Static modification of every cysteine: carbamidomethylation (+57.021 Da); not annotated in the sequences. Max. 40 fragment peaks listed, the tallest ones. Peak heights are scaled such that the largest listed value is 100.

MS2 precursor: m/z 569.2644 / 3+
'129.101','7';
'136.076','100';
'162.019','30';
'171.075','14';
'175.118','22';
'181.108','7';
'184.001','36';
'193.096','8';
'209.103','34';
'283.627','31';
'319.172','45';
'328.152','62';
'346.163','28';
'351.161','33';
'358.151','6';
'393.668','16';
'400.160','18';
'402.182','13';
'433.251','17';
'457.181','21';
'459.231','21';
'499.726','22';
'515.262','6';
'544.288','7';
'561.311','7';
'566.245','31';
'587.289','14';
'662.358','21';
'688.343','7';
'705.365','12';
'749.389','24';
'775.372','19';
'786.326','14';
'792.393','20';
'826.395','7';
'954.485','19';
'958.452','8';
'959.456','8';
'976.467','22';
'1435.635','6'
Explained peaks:
y1	175.118
y3	319.172
y6	705.365
y7	792.393
b2	209.103
b3	346.163
b5	566.245
b5(2+)	283.627
b7	786.326
b7(2+)	393.668
y4-NH3	459.231
y5-NH3	587.289
y6-NH3	688.343
y7-NH3	775.372
y9-H2O	959.456
b3-H2O	328.152
a2	181.108
internal HYG	358.151
imm(Y)	136.076
Interpretation: HAHYGYGQSTQR(+0.98)GSR
Estimated confidence: almost certain
Chemical formula: C71H104N26O24 | Monoisotopic mass: 1704.7717 Da | Error: -0.2 ppm | Share of listed intensity explained: 59% | Bond coverage: 8 of 14 | From protein: Filaggrin-2 (FLG2, Q5D862)

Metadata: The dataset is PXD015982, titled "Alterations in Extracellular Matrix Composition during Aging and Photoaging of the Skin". The sample material stems from Homo sapiens. Sample conditions: material: skin, inner arm (sun-protected). Digestion of the proteins employed trypsin. Instrument for these spectra: LTQ Orbitrap Velos.